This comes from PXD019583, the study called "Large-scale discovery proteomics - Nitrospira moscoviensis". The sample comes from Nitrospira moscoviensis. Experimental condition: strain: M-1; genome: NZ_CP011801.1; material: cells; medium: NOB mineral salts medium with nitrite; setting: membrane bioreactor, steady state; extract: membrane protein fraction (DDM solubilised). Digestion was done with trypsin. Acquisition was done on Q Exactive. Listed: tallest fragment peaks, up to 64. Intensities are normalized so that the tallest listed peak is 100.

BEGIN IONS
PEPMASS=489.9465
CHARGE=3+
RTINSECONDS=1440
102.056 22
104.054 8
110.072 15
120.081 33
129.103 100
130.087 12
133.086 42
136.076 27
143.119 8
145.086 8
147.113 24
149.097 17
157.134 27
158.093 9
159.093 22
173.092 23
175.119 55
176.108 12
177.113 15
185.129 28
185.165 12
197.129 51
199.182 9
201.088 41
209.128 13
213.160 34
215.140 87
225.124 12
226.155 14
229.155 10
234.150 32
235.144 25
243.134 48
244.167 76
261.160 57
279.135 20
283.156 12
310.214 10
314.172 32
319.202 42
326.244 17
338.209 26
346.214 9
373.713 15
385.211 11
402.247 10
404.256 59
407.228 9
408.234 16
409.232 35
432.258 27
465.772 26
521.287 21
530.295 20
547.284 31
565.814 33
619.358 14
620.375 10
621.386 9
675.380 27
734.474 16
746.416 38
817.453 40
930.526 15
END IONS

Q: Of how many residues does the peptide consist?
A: 13 residues long.

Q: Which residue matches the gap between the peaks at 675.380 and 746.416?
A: A residue mass of 71.037, that of alanine (A), matches the observed gap of 71.036.

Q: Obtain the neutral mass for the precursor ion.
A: From (m/z − 1.00728) × 3 we get 1466.818 Da.

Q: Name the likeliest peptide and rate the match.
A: (pyro)-QLLAELAAKDKER
How sure: 0.99

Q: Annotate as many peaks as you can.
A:
y1	175.119
y3	432.258
y4	547.284
y5	675.380
y6	746.416
y6^2	373.713
y7	817.453
y7^2	409.232
y8^2	465.772
y9^2	530.295
y10^2	565.814
b2	225.124
b3	338.209
y1-NH3	158.093
y9-H2O^2	521.287
a2	197.129
a3	310.214
int. LAE	314.172
int. AELA	385.211
Imm-E	102.056

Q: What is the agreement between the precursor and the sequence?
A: The m/z calculates to 489.9437, so the error is +5.7 ppm.

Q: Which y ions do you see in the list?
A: y1, y3, y4, y5, y6, y7, y8, y9 and y10.